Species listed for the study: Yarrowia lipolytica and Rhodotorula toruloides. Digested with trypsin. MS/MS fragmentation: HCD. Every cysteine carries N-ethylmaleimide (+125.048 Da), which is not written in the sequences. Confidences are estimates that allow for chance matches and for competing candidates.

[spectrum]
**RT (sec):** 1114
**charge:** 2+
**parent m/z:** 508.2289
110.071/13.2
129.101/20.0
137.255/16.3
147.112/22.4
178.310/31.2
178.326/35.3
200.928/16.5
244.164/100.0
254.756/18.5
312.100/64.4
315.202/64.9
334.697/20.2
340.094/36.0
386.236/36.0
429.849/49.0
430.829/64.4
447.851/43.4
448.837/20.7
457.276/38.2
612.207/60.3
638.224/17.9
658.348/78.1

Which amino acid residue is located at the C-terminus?
K (lysine).

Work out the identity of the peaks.
129.101 = y1-H2O; 147.112 = y1; 244.164 = y2; 315.202 = y3; 340.094 = b2-H2O; 386.236 = y4; 457.276 = y5; 612.207 = b5-H2O; 658.348 = y7

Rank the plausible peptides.
ECSNAAAPK
Reliability: confident, 99%

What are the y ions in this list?
y1, y2, y3, y4, y5 and y7.